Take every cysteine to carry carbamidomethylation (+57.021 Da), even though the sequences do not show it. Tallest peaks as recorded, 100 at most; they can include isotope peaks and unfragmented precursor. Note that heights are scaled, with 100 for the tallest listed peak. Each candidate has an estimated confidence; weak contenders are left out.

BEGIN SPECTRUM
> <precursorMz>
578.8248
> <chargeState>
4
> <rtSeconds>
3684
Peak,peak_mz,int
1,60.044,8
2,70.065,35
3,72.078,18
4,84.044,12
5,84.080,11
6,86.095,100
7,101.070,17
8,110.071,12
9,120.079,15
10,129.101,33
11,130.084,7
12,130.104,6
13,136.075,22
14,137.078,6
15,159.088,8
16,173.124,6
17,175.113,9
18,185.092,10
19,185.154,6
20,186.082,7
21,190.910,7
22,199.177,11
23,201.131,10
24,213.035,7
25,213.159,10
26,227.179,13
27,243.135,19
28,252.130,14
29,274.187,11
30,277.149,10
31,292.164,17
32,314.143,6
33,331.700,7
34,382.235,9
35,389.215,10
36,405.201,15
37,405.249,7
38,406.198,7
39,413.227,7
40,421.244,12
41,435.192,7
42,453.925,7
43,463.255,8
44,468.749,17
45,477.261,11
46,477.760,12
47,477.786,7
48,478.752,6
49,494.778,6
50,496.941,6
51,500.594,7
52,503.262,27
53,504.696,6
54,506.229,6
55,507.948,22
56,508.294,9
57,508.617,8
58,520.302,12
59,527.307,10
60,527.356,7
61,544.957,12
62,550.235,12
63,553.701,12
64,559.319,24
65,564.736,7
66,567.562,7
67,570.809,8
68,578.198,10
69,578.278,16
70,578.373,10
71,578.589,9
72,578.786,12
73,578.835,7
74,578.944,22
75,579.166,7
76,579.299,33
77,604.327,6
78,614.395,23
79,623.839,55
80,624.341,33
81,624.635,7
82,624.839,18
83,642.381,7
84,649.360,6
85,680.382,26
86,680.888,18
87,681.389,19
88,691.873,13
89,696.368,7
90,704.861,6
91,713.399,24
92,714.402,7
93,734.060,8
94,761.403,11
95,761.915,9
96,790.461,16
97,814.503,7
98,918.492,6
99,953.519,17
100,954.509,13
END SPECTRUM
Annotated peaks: 60.044 immonium S, 70.065 immonium P, 84.044 immonium E-H2O, 84.080 immonium K-NH3, 86.095 immonium L/I, 101.070 immonium Q, 110.071 immonium H, 136.075 immonium Y, 137.078 immonium Y M+1, 185.092 int. PS, 199.177 a2, 227.179 b2, 243.135 int. IE, 252.130 y5^2+, 292.164 int. YK, 314.143 int. GQQ, 331.700 b6^2+, 389.215 int. YKP, 405.249 int. IYK, 406.198 y4, 421.244 y8^2+, 453.925 y12^3+, 468.749 b8-NH3^2+, 477.261 b8^2+, 477.760 b8^2+ M+1, 503.262 y5, 559.319 y10^2+, 623.839 y11^2+, 624.341 y11^2+ M+1, 624.839 y11^2+ M+2, 680.382 y12^2+, 680.888 y12^2+ M+1, 681.389 y12^2+ M+2, 713.399 y7, 714.402 y7 M+1, 761.915 y13^2+, 790.461 b7, 918.492 y16^2+, 953.519 b8
Top hit: LLLHGQQYIEIYKPLPSSGR
Probability correct: 99%
Also possible: none
Calculated monoisotopic mass: 2311.2689 Da
Error: +0.5 ppm
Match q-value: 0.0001
Protein match: Enoyl-CoA hydratase 2 (L484_011661, W9RF87)
Location: 329-348
Neutral mass: 2311.270 Da
Order taken from the database: L3-H4, G5-Q6, I11-Y12, P14-L15, S17-R20

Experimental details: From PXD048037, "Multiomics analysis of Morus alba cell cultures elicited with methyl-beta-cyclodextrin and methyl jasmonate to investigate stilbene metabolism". Sample origin: Morus alba. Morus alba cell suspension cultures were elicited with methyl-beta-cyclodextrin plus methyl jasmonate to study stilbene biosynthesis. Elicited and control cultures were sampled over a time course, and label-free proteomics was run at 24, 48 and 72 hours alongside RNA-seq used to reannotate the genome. Recorded for this sample: material: suspension culture cells; extract: total protein, phenol extraction, tryptic digest. The digest was prepared with trypsin. Instrument: 6550 iFunnel Q-TOF LC/MS; fragmentation: CID.